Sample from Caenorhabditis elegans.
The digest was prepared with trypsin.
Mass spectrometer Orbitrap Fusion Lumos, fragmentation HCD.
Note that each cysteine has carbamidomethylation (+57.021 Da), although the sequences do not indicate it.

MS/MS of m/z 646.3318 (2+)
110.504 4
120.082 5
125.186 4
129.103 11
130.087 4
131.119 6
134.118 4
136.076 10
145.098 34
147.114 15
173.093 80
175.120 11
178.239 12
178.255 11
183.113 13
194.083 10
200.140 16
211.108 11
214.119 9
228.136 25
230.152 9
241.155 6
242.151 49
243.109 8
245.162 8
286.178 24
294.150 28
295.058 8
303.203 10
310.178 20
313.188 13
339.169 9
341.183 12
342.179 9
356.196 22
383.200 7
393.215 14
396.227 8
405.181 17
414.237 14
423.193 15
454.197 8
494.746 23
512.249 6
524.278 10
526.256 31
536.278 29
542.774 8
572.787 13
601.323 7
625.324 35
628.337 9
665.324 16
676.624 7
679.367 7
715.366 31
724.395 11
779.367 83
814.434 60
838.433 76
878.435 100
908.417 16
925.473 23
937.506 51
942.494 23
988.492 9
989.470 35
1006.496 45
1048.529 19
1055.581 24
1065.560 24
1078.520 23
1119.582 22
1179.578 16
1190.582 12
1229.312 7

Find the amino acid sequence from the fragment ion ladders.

Converting the precursor at m/z 646.3318 (2+) to neutral mass gives 1290.649 Da.

y series, read from the C-terminus, starting from water plus a proton (19.018):
y1 147.114: +128.096 = K
y2 294.150: +147.036 = M(+15.99)
y3 423.193: +129.043 = E
y4 536.278: +113.085 = L/I
y5 665.324: +129.046 = E
y6 779.367: +114.043 = N
y7 878.435: +99.068 = V
y8 1006.496: +128.061 = Q
y9 1119.582: +113.086 = L/I
Step from the final y ion to the whole peptide (MH+): 172.07 = a gap, perhaps A + T

b series, reading in from the N-terminus, initial value a proton (1.007):
b2 173.093: +172.086 = a gap, perhaps A + T
b3 286.178: +113.085 = L/I
b4 414.237: +128.059 = Q

From these steps alone: <gap 172.086>LQVNELEM(+15.99)K. L = Leu or Ile.

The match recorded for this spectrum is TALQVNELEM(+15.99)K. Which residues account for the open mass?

TA accounts for the 172.086 gap (calc. 172.085).
The peptide's calculated mass is 1290.649 Da.

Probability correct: 99%
Identified fragments:
ion	m/z
y7	878.435
y6	779.367
b2	173.093
y7-CH4SO	814.434
y8	1006.496
y8-NH3	989.470
a2	145.098
y6-CH4SO	715.366
y4	536.278
y2	294.150
y9-CH4SO	1055.581
b3	286.178
y8-CH4SO	942.494
y8-H2O^2	494.746
y9	1119.582
y3-H2O	405.181
y5	665.324
y1	147.114
y3	423.193
b4	414.237
int. ALQ	313.188
y1-H2O	129.103
int. QVN	342.179
y8-H2O	988.492
y2-CH4SO	230.152
b4-H2O	396.227
y5-CH4SO	601.323
y1-NH3	130.087